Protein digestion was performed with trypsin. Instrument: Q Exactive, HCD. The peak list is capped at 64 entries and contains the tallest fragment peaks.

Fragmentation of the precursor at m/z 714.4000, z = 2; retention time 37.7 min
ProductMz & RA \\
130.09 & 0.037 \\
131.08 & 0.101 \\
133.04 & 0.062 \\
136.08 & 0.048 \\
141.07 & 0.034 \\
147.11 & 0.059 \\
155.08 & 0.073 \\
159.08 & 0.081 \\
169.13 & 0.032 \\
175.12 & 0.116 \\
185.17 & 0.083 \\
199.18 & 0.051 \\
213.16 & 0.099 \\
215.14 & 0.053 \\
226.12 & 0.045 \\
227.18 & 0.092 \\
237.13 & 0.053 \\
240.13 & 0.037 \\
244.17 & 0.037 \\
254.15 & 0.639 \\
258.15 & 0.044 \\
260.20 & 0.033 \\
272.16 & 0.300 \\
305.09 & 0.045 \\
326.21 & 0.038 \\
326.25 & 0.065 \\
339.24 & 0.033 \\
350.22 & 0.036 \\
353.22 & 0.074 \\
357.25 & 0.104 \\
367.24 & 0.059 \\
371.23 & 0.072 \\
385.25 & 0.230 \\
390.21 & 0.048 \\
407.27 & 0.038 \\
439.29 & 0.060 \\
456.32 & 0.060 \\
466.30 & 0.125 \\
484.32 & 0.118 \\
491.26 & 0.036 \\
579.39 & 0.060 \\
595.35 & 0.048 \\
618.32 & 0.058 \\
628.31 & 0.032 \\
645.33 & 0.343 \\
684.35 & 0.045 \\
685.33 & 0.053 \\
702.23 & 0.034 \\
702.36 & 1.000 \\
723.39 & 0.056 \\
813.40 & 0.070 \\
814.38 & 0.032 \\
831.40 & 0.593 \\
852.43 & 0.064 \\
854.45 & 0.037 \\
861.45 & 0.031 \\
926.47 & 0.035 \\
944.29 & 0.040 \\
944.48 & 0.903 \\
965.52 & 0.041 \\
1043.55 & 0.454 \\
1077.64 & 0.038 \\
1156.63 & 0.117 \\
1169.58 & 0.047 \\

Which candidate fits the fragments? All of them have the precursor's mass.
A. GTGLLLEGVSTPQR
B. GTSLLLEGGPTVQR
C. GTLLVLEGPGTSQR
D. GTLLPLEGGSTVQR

C fits best.

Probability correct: 0.99
Annotated peaks:
702.36 y7+
944.48 y9+
254.15 b3-H2O+
831.40 y8+
1043.55 y10+
645.33 y6+
272.16 b3+
385.25 b4+
466.30 b5-H2O+
484.32 b5+
1156.63 y11+
175.12 y1+
357.25 a4+
131.08 a2+
213.16 int(LV)
227.18 int(LL)
185.17 int(LV-CO)
159.08 b2+
155.08 int(GP)
326.25 int(LLV)
579.39 b6-H2O+
456.32 a5+
367.24 b4-H2O+
215.14 int(TL)
685.33 y7-NH3+
199.18 int(LL-CO)
390.21 y3+
684.35 y7-H2O+
244.17 a3+
491.26 y4+
926.47 y9-H2O+
141.07 b2-H2O+
628.31 y6-NH3+